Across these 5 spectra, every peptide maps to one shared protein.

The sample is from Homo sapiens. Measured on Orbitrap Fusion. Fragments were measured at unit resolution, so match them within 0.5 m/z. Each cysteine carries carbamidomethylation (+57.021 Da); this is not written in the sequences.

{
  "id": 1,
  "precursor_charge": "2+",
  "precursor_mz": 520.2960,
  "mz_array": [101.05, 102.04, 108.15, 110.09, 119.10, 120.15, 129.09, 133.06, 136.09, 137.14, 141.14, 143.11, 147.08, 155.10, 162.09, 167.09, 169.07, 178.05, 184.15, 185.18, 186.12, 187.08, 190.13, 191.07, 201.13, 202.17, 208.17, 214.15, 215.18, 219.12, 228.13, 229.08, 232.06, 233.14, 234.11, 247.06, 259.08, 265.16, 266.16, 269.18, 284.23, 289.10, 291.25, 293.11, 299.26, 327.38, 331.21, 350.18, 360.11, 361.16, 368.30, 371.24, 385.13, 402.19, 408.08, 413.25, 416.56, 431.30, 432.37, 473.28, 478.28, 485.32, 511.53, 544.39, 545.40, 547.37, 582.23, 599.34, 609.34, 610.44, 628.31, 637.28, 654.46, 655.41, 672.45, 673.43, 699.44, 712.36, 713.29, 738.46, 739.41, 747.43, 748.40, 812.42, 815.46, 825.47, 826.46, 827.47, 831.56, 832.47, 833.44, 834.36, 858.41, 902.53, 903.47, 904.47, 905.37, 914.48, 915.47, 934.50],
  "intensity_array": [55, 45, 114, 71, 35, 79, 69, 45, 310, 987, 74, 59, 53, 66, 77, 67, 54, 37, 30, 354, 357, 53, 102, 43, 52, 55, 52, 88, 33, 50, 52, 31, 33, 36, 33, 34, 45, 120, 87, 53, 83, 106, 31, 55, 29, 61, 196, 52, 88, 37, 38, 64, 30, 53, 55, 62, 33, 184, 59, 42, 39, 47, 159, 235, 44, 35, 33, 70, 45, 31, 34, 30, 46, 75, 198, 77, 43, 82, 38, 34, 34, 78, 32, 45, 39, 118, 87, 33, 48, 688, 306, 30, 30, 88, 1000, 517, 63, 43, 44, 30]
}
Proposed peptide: K(+8)ACQIFVR(+10) - 99%
Annotation: y(1) +R(+10) at 185.18 | y(2) +V at 284.23 | y(3) +F at 431.30 | y(4) +I at 544.39 | y(5) +Q at 672.45 | y(6) +C at 832.47 | y(7) +A at 903.47 | b(2) +K(+8)A at 208.17 | b(3) +C at 368.30 | b(5) +QI at 609.34 | y(3)-H2O at 413.25 | y(5)-NH3 at 655.41 | y(6)-NH3 at 815.46 | b(2)-H2O at 190.13 | b(3)-H2O at 350.18 | b(4)-H2O at 478.28 | b(6)-H2O at 738.46 | prec-H2O^2+ at 511.53 | Imm-F at 120.15 | y(3) isotope at 432.37 | y(4) isotope at 545.40 | y(5) isotope at 673.43 | y(6) isotope at 833.44 | y(7) isotope at 904.47

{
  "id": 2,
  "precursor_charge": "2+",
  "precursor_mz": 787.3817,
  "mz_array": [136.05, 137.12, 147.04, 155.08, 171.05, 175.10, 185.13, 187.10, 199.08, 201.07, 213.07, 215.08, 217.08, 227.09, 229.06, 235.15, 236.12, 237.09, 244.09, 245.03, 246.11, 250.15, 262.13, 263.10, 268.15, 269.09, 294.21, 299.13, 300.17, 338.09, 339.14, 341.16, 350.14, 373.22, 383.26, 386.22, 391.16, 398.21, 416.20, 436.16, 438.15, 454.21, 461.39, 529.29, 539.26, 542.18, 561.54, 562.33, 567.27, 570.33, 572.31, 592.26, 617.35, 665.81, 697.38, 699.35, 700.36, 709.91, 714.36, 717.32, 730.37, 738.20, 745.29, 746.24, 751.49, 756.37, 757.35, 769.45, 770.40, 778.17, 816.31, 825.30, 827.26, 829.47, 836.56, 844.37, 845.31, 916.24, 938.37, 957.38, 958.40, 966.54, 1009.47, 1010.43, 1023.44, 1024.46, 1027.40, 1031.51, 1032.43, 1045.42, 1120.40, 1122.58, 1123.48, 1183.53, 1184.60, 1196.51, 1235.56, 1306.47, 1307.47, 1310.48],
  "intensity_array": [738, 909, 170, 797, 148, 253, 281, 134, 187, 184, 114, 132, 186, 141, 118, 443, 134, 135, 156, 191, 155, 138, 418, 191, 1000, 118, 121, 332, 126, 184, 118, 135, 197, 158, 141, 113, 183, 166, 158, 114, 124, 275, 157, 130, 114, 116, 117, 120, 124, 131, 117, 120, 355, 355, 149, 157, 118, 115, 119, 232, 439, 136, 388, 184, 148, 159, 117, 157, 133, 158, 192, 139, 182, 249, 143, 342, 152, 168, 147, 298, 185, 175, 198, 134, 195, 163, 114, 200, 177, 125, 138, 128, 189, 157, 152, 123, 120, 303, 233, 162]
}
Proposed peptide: FNECGHVLYADIK(+8) - 99%
Annotation: y(1) +K(+8) at 155.08 | y(2) +I at 268.15 | y(3) +D at 383.26 | y(4) +A at 454.21 | y(5) +Y at 617.35 | y(6) +L at 730.37 | y(7) +V at 829.47 | y(8) +H at 966.54 | y(9) +G at 1023.44 | y(10) +C at 1183.53 | y(10)^2+ at 592.26 | b(2) +FN at 262.13 | b(3) +E at 391.16 | b(6) +CGH at 745.29 | b(7) +V at 844.37 | b(8) +L at 957.38 | b(9) +Y at 1120.40 | b(11) +AD at 1306.47 | y(1)-H2O at 137.12 | y(2)-H2O at 250.15 | b(2)-H2O at 244.09 | b(2)-NH3 at 245.03 | b(7)-NH3 at 827.26 | Imm-Y at 136.05 | b(6) isotope at 746.24 | b(7) isotope at 845.31 | b(8) isotope at 958.40 | b(11) isotope at 1307.47

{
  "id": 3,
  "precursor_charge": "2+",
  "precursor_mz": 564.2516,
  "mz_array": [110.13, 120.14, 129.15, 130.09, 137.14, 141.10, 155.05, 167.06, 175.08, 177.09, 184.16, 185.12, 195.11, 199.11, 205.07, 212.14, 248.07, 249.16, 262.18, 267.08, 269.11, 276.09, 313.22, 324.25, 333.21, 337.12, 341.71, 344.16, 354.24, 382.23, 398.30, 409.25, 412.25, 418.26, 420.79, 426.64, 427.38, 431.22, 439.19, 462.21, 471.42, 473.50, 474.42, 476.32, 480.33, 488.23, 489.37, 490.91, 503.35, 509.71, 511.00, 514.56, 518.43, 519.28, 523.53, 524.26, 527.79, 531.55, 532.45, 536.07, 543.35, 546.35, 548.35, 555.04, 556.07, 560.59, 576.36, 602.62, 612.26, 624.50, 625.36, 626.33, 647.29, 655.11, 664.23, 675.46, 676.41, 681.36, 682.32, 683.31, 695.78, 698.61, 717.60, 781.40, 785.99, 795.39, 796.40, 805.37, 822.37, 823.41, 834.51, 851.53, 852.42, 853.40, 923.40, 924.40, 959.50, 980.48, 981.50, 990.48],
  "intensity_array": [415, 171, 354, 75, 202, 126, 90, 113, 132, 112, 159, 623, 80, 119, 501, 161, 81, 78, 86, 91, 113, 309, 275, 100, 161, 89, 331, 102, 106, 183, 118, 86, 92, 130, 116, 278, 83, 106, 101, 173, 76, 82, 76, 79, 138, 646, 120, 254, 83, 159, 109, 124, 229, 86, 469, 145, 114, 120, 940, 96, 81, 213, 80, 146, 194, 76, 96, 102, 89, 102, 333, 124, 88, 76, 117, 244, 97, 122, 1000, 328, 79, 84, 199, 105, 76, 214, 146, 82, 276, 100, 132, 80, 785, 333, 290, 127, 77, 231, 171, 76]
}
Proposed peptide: M(ox)GAGLGHGMDR(+10) - 99%
Annotation: y(1) +R(+10) at 185.12 | y(3) +MD at 431.22 | y(4) +G at 488.23 | y(5) +H at 625.36 | y(5)^2+ at 313.22 | y(6) +G at 682.32 | y(6)^2+ at 341.71 | y(7) +L at 795.39 | y(7)^2+ at 398.30 | y(8) +G at 852.42 | y(9) +A at 923.40 | y(9)^2+ at 462.21 | y(10) +G at 980.48 | y(10)^2+ at 490.91 | b(2) +M(ox)G at 205.07 | b(3) +A at 276.09 | b(4) +G at 333.21 | a(1) at 120.14 | a(2) at 177.09 | a(3) at 248.07 | Imm-H at 110.13 | y(4) isotope at 489.37 | y(5) isotope at 626.33 | y(6) isotope at 683.31 | y(8) isotope at 853.40 | y(9) isotope at 924.40 | y(10) isotope at 981.50

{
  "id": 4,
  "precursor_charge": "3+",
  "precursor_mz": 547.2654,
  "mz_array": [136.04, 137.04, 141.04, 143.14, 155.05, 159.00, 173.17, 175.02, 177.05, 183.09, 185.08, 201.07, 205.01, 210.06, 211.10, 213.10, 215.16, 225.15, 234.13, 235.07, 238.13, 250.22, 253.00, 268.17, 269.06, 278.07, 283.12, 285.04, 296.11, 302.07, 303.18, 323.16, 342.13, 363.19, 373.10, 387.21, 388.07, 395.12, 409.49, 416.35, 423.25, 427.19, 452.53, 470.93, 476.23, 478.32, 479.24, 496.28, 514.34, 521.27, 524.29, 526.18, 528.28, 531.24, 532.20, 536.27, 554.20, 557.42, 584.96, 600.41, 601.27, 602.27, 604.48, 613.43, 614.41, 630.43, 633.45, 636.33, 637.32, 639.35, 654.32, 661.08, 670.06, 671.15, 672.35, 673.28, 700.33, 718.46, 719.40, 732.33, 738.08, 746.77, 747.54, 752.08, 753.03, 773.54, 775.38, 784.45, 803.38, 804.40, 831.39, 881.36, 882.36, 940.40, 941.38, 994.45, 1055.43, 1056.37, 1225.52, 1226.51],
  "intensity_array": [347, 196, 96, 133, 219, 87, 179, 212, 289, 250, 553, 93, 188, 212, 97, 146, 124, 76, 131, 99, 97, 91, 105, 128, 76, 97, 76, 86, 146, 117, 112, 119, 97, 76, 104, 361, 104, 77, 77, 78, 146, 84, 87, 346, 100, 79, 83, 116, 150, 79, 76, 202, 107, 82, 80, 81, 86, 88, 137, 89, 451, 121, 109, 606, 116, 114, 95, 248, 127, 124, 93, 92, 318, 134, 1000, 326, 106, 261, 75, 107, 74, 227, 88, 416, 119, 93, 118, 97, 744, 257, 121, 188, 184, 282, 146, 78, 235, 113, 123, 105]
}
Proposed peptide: M(ox)GPLGLDHMASSIER(+10) - 99%
Annotation: y(1) +R(+10) at 185.08 | y(3) +IE at 427.19 | y(4) +S at 514.34 | y(5) +S at 601.27 | y(6) +A at 672.35 | y(7) +M at 803.38 | y(8) +H at 940.40 | y(8)^2+ at 470.93 | y(9) +D at 1055.43 | y(9)^2+ at 528.28 | y(10)^2+ +L at 584.96 | y(11) +G at 1225.52 | y(11)^2+ at 613.43 | y(11)^3+ at 409.49 | y(12)^2+ +L at 670.06 | y(13)^2+ +P at 718.46 | y(14)^2+ +G at 746.77 | b(2) +M(ox)G at 205.01 | b(3) +P at 302.07 | b(7) at 700.33 | y(2)-H2O at 296.11 | y(4)-H2O at 496.28 | y(6)-H2O at 654.32 | y(14)-H2O^2+ at 738.08 | a(2) at 177.05 | a(4) at 387.21 | y(5) isotope at 602.27 | y(6) isotope at 673.28 | y(7) isotope at 804.40 | y(8) isotope at 941.38 | y(9) isotope at 1056.37 | y(11) isotope at 1226.51

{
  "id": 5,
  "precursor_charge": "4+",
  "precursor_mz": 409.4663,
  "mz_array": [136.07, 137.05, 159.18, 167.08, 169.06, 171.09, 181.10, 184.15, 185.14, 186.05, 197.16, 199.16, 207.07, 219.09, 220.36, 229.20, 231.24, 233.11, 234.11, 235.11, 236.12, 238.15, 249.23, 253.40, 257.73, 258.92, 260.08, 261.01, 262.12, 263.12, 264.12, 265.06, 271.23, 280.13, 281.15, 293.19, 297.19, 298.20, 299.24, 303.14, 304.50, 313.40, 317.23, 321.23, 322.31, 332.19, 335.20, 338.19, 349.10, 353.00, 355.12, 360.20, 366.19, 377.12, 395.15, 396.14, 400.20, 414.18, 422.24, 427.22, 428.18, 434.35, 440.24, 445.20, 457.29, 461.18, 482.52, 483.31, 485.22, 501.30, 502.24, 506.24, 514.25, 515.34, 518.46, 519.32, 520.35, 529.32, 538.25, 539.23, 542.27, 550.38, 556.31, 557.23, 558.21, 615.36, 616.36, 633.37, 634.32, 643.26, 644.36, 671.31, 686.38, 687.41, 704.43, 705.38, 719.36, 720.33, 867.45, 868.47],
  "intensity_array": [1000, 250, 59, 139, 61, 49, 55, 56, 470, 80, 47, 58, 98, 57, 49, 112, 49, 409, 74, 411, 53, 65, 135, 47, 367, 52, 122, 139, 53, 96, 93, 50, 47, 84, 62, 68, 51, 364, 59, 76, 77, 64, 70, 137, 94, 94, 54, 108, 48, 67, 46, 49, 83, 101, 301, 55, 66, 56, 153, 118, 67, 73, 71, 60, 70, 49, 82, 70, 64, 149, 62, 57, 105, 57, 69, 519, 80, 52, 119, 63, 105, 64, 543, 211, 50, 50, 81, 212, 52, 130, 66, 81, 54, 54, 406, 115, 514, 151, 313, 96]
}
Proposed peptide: GGNR(+10)FEPYANPTK(+8)R(+10) - 99%
Annotation: y(1) +R(+10) at 185.14 | y(2) +K(+8) at 321.23 | y(3) +T at 422.24 | y(4) +P at 519.32 | y(5) +N at 633.37 | y(6) +A at 704.43 | y(7) +Y at 867.45 | y(7)^2+ at 434.35 | b(3) +GGN at 229.20 | b(4) +R(+10) at 395.15 | b(5) +F at 542.27 | b(6) +E at 671.31 | y(1)-H2O at 167.08 | y(4)-H2O at 501.30 | y(5)-H2O at 615.36 | y(5)-NH3 at 616.36 | y(6)-H2O at 686.38 | y(6)-NH3 at 687.41 | y(9)-H2O^2+ at 538.25 | b(4)-H2O at 377.12 | a(5) at 514.25 | a(6) at 643.26 | Imm-Y at 136.07 | b(4) isotope at 396.14 | y(4)-H2O isotope at 502.24 | y(4) isotope at 520.35 | y(5) isotope at 634.32 | y(6) isotope at 705.38 | y(7) isotope at 868.47

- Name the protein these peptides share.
  Heterogeneous nuclear ribonucleoprotein M (HNRNPM, P52272).

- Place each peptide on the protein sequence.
  GGNRFEPYANPTKR (57-70), MGAGLGHGMDR (419-429), MGPLGLDHMASSIER (457-471), KACQIFVR (651-658), FNECGHVLYADIK (673-685).

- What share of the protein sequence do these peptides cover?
  Residue count: 61 covered of 730 total (8%).